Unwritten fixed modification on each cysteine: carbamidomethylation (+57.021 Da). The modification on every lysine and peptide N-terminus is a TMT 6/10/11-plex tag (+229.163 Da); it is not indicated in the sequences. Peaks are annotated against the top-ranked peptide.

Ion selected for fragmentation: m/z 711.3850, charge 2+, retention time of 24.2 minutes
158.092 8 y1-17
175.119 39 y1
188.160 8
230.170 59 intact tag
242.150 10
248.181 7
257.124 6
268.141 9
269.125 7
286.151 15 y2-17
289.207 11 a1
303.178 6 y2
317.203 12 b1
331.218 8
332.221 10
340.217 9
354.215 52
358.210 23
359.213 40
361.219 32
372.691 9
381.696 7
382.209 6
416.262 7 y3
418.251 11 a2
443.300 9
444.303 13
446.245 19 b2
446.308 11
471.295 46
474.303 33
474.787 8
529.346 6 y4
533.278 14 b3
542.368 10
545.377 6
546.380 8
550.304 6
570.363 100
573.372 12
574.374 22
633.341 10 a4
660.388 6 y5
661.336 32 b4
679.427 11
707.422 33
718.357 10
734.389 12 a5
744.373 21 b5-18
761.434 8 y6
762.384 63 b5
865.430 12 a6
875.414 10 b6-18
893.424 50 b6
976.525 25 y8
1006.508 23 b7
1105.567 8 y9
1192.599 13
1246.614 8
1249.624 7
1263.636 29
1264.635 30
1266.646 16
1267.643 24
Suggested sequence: SESQTMLLQR
Estimated confidence: 99%
Other possibilities: none in contention
Modified residues: only the fixed ones | Molecular formula: C56[13C]4H105N16[15N]O20S | Monoisotopic mass: 1420.7547 Da | Mass error: +0.5 ppm | Bond coverage: 9 of 9 | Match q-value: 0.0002 | Protein match: Serine/threonine-protein kinase LMTK2 (Lmtk2, D3ZBH5) | Protein positions: 235-244 | Observed mass: 1420.755 Da

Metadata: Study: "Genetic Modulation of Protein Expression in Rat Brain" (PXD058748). The sample was taken from Rattus norvegicus. Experimental condition: material: whole brain. The proteins had been digested by trypsin. Data were collected with HCD fragmentation on Orbitrap Fusion.